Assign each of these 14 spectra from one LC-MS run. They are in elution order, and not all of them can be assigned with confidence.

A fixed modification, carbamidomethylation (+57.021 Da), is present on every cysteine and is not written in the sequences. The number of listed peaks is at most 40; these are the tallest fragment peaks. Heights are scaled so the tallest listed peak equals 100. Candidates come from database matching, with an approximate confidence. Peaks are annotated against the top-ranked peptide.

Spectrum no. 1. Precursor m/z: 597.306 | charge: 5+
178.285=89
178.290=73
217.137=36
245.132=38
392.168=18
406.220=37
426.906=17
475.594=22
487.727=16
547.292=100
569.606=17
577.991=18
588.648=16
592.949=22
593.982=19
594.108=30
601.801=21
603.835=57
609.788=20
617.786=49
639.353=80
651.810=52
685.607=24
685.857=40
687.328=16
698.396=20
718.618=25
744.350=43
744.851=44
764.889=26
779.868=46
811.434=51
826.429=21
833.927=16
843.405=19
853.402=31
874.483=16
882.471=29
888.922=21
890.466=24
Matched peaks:
- 547.292: b11++
- 639.353: b13++
- 603.835: b12++
- 651.810: y11++
- 779.868: y14++
- 744.851: y13++ iso1
- 744.350: y13++
- 853.402: y15++
- 475.594: b14+++
- 592.949: y16+++
- 888.922: y16++
- 687.328: y12++
Putative peptide: ERVHSAATIAGIAFANAFLGVCHSM[+15.9949]AHK (probable, 90%)
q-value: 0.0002; Precursor neutral mass: 2981.494 Da

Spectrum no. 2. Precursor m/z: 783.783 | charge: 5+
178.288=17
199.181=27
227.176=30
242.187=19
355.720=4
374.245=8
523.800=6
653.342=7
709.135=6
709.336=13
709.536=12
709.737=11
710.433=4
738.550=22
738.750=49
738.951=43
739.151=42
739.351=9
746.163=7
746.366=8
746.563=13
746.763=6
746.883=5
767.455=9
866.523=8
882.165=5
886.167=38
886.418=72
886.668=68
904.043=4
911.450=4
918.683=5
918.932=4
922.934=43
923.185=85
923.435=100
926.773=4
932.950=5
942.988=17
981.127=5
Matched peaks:
- 738.750: y32^5 iso1
- 738.951: y32^5 iso2
- 739.151: y32^5 iso3
- 227.176: b2
- 199.181: a2
- 738.550: y32^5
- 709.336: y31^5 iso1
- 709.536: y31^5 iso2
- 709.737: y31^5 iso3
- 767.455: y7
- 866.523: y8
- 374.245: b3
- 709.135: y31^5
- 981.127: y25+++
- 355.720: y6++
- 926.773: y24+++
- 710.433: y6
Putative peptide: IIFPSTSEVYGMCSDKYFDEDHSNLIVGPVNKPR (uncertain, 60%) or other (uncertain, 40%)
Precursor neutral mass: 3913.879 Da

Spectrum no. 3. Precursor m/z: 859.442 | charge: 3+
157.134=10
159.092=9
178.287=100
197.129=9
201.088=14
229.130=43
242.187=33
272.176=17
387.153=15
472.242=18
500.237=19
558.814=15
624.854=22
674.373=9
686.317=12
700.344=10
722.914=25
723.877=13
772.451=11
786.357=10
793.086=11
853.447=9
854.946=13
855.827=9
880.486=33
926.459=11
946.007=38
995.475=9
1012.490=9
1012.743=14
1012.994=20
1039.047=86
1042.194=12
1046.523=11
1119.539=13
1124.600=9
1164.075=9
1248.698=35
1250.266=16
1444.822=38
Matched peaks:
- 1039.047: y18++
- 946.007: y17++
- 1444.822: y13
- 1248.698: y11
- 880.486: y16++
- 242.187: y2-H2O
- 722.914: y13++
- 624.854: y11++
- 500.237: b5
- 472.242: a5
- 387.153: b4
- 201.088: b2
- 686.317: b6
- 772.451: y14++
- 159.092: immonium W
- 197.129: internal VP
- 853.447: precursor-H2O+++
Putative peptide: AEEGIWMTDVPVPELGHNDLLIK (probable, 90%)
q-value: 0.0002; Precursor neutral mass: 2575.304 Da

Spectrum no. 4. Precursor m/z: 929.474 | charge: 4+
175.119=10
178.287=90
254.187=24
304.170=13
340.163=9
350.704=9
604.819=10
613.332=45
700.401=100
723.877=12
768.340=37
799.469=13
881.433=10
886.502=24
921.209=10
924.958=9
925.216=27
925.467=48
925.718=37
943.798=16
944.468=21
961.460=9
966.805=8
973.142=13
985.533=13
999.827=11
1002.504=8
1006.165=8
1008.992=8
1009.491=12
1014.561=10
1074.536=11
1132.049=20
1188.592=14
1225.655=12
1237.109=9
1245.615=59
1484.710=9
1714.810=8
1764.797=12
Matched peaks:
- 700.401: y6
- 1245.615: b22++
- 925.467: precursor-NH3++++ iso1
- 613.332: y11++
- 925.718: precursor-NH3++++ iso2
- 925.216: precursor-NH3++++
- 886.502: y8
- 1132.049: b20++
- 943.798: b25+++
- 1188.592: b21++
- 799.469: y7
- 1009.491: b18-NH3++
- 1225.655: y11
- 1074.536: b19++
- 175.119: y1
- 1014.561: y9
- 604.819: y11-NH3++
- 1237.109: b22-NH3++
- 350.704: y6++
- 961.460: b17++
- 1484.710: b13
- 340.163: internal PNQ
- 1008.992: b18-H2O++
Putative peptide: GVSFEIEHVEKDNPPQDLIDLNPNQSVPTLVDR (probable, 90%)
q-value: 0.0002; Precursor neutral mass: 3713.867 Da

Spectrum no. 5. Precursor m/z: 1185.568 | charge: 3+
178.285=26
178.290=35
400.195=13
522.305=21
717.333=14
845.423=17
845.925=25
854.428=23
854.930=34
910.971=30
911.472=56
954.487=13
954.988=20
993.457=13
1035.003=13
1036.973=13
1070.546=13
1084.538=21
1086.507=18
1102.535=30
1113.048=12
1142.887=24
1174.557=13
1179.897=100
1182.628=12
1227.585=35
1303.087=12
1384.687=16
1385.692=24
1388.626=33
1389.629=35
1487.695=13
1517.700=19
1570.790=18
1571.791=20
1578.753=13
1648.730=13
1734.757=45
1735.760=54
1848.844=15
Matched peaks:
- 1179.897: precursor-NH3+++
- 911.472: b17++ iso1
- 1735.760: y15 iso1
- 1734.757: y15
- 1389.629: y12 iso1
- 854.930: b16++ iso1
- 1388.626: y12
- 910.971: b17++
- 1102.535: y9
- 845.925: b16-H2O++ iso1
- 1385.692: b13 iso1
- 854.428: b16++
- 522.305: y4
- 954.988: b18++ iso1
- 1571.791: b15 iso1
- 1570.790: b15
- 845.423: b16-H2O++
- 1384.687: b13
- 717.333: b6
- 1487.695: y13
- 400.195: b3
- 954.487: b18++
- 1182.628: b11
Putative peptide: ENRPGYPAIAISDVSHISCVGNDFGFNDIFSR (probable, 90%)
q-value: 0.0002; Precursor neutral mass: 3553.682 Da

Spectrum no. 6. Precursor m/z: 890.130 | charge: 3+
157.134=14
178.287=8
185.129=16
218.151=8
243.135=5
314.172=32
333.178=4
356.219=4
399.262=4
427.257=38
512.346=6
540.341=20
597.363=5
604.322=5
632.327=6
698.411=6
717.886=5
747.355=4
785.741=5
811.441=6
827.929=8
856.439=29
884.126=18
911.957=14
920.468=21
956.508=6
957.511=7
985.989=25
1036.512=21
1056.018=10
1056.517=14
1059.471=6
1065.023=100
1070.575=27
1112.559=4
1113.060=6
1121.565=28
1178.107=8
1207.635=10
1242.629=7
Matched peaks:
- 1065.023: y20++
- 427.257: b4
- 314.172: b3
- 856.439: y16++
- 1121.565: y21++
- 1070.575: y10
- 985.989: y18++
- 1036.512: y19++
- 920.468: y17++
- 540.341: b5
- 884.126: precursor-H2O+++
- 185.129: b2
- 1056.517: y20-NH3++
- 157.134: a2
- 911.957: y17-NH3++
- 1207.635: y11
- 1056.018: y20-H2O++
- 218.151: y2
- 827.929: y15++
- 1178.107: y22++
- 1242.629: y23++
- 957.511: b9
- 1113.060: y21-NH3++
- 632.327: y6
- 698.411: b7
- 811.441: b8-H2O
- 512.346: a5
- 243.135: internal IE
- 717.886: y13++
- 785.741: y22+++
- 597.363: b6
- 604.322: y11++
- 1112.559: y21-H2O++
- 333.178: y3
- 356.219: internal IEL
- 747.355: y7
- 399.262: a4
Putative peptide: AIELLGTMQGGYNIHPLIDALDDAK (secure, 99%)
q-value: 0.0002; Precursor neutral mass: 2667.368 Da

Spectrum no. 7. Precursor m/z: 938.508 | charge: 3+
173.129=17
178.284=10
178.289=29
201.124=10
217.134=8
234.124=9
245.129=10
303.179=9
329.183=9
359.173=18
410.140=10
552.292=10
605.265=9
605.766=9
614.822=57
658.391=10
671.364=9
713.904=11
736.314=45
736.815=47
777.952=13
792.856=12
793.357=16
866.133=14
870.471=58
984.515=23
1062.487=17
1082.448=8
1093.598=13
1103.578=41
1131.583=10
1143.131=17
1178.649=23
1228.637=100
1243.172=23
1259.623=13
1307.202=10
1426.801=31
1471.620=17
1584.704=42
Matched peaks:
- 1103.578: y10
- 1426.801: y13
- 1178.649: y21++
- 1243.172: y22++
- 173.129: a2
- 1143.131: y20++
- 1093.598: y19++
- 1259.623: b11
- 777.952: y14++
- 713.904: y13++
- 1307.202: y23++
- 201.124: b2
- 552.292: y10++
- 329.183: b3
Putative peptide: SLQEAVM[+15.9949]EEIIKPILPAEWLTSATK (probable, 90%)
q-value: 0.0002; Precursor neutral mass: 2812.502 Da
Another precursor seems to contribute: NFQFASHM[+15.9949]VMFDLPFNPDLLEQR (3+), giving y2 303.179, y5 658.391, y7 870.471, y8 984.515, y9 1131.583, y10 1228.637, b12 1471.620, b13 1584.704

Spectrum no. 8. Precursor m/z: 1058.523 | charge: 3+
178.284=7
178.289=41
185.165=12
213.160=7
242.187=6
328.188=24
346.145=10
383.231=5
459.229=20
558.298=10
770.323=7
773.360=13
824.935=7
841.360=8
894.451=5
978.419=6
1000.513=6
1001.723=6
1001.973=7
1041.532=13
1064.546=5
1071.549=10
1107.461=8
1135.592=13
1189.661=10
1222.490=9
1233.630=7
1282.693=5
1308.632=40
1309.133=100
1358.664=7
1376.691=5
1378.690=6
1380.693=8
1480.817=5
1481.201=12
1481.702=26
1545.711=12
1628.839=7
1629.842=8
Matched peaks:
- 1309.133: y22++ iso1
- 1308.632: y22++
- 1481.702: y25++ iso1
- 328.188: b3
- 459.229: b4
- 773.360: y13++
- 1481.201: y25++
- 1545.711: y13
- 185.165: a2
- 346.145: internal VDM
- 558.298: b5
- 1222.490: y10
- 1107.461: y9
- 841.360: y7
- 1629.842: b14 iso1
- 770.323: y6
- 1628.839: b14
- 213.160: b2
- 978.419: y8
Putative peptide: LVDMVPEELRDIFAPLIDEHAYSDEEK (probable, 90%)
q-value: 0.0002; Precursor neutral mass: 3172.547 Da

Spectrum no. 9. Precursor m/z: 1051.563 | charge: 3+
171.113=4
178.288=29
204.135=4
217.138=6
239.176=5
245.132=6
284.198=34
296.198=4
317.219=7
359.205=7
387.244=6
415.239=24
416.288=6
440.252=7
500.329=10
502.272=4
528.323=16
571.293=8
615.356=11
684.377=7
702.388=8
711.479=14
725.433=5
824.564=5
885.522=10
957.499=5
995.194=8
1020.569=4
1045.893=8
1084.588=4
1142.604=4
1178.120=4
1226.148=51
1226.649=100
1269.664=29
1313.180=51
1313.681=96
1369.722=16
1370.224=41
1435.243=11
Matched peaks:
- 1226.649: y22++ iso1
- 1313.681: y24++ iso1
- 1313.180: y24++
- 1226.148: y22++
- 1370.224: y25++ iso1
- 284.198: b3
- 1269.664: y23++
- 415.239: b4
- 528.323: b5
- 1369.722: y25++
- 711.479: y7
- 1435.243: y26++
- 615.356: b6
- 500.329: a5
- 702.388: b7
- 1045.893: precursor-NH3+++
- 684.377: b7-H2O
- 317.219: y3
- 387.244: a4
- 245.132: internal IM
- 217.138: internal IM-CO
- 416.288: y4
- 824.564: y8
- 171.113: b2
- 204.135: y2
- 296.198: internal PVV
- 1084.588: y19++
Putative peptide: GIIMLSSPADESFFAQLDKYDIPVVVIGK (probable, 90%)
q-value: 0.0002; Precursor neutral mass: 3151.667 Da

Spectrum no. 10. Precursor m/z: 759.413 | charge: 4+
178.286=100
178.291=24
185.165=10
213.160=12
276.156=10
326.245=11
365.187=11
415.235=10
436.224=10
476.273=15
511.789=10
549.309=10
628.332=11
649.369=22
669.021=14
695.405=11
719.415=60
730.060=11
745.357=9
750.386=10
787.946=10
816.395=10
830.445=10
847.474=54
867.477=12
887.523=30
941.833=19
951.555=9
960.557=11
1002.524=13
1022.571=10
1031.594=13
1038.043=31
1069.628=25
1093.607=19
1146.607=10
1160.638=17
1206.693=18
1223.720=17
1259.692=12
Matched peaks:
- 719.415: y7
- 847.474: y8
- 1038.043: b19++
- 1160.638: y11
- 1002.524: b18++
- 1031.594: y10
- 1259.692: b11
- 213.160: b2
- 326.245: b3
- 365.187: y3
- 960.557: y9
- 185.165: a2
- 415.235: y8-H2O++
- 436.224: y4
- 549.309: y5
- 1146.607: b10
- 830.445: y8-NH3
Putative peptide: VLLLDNLSDYIKPGM[+15.9949]SVEAIQGIIASMK (probable, 90%)
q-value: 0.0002; Precursor neutral mass: 3033.623 Da

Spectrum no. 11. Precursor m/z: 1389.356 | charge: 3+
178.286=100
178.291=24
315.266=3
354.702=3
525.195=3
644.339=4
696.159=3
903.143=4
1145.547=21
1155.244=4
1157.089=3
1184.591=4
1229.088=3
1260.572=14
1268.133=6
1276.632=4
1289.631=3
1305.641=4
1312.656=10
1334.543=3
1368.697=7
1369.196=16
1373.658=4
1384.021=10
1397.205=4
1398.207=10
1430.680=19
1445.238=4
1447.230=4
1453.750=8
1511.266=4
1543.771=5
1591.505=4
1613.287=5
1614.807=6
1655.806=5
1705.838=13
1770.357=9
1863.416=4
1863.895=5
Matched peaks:
- 1145.547: b10
- 1430.680: y13
- 1369.196: b25++ iso1
- 1260.572: y11
- 1453.750: b27++
- 1368.697: b25++
- 1614.807: y15
- 1268.133: b23-NH3++
- 1655.806: y31++
- 1543.771: y14
- 1397.205: b26++
- 1373.658: b12
- 1511.266: b28++
- 1276.632: b23++
- 1445.238: b27-NH3++
Putative peptide: ILNTWEVSSDEVLASQEVHDISVAIGIDPDSDDLSQLR (uncertain, 60%) or other (uncertain, 40%)
Precursor neutral mass: 4165.046 Da

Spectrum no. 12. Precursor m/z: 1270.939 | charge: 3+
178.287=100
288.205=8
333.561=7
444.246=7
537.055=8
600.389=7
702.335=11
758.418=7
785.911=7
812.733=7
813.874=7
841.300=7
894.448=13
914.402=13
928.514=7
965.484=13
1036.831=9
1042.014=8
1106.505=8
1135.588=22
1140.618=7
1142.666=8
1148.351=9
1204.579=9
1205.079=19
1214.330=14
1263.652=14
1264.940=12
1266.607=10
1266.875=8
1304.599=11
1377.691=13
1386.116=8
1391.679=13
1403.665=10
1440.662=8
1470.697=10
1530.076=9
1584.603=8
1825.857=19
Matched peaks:
- 1135.588: y11
- 1205.079: y24++ iso1
- 1263.652: y13
- 1377.691: y14
- 894.448: y8
- 914.402: b8
- 965.484: y9
- 1264.940: precursor-H2O+++
- 1304.599: b11
- 1403.665: b12
- 1204.579: y24++
Putative peptide: EAQAAQWELNYVALDGNIGCMVNGAGLAMGTMDIVK (uncertain, 60%) or other (uncertain, 40%)
Precursor neutral mass: 3809.795 Da

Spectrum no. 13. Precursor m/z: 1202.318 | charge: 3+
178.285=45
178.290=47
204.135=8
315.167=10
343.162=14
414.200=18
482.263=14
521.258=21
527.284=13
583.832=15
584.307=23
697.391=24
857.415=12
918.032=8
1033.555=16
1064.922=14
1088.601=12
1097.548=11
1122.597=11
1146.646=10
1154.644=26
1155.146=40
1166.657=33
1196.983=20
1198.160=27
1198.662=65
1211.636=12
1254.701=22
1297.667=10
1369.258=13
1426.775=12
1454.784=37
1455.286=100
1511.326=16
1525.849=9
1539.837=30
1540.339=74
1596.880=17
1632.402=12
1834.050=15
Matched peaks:
- 1455.286: y27++ iso1
- 1540.339: y29++ iso1
- 1198.662: y22++ iso1
- 1155.146: y21++ iso1
- 1454.784: y27++
- 1539.837: y29++
- 1198.160: y22++
- 1154.644: y21++
- 697.391: b8
- 584.307: b7
- 1254.701: y23++
- 521.258: y5
- 414.200: b5
- 1511.326: y28++
- 1033.555: y10
- 1834.050: y17
- 343.162: b4
- 527.284: b6
- 1097.548: b12
- 315.167: a4
- 1146.646: y11
- 1297.667: b14
- 204.135: y2
Putative peptide: GGDIALGIGDEVLSPVMFPVLHQLLGQTLITTDGK (probable, 90%)
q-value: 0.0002; Precursor neutral mass: 3603.932 Da

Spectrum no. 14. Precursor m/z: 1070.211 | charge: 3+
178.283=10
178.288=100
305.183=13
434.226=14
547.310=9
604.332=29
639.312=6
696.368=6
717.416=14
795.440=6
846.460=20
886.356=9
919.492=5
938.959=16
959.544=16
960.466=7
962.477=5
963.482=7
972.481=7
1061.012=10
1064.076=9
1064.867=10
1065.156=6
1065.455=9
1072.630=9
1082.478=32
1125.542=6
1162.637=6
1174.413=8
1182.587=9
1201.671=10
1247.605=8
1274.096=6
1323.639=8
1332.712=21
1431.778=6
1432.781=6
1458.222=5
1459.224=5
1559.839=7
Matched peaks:
- 1082.478: b11
- 604.332: y6
- 1332.712: y12
- 846.460: y8
- 959.544: y9
- 717.416: y7
- 434.226: y4
- 305.183: y3
- 1201.671: y11
- 547.310: y5
- 1072.630: y10
- 1065.455: b11-NH3
- 886.356: b9
- 1064.076: y20++
- 1559.839: y14
- 1432.781: y13 iso1
- 1431.778: y13
Putative peptide: DALNGDGENPVPASQAIQVMELIELGIESAK (probable, 90%)
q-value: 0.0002; Precursor neutral mass: 3207.611 Da

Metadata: The biological source of the sample is Escherichia coli. Protease: trypsin. Setup: Orbitrap Fusion Lumos, HCD.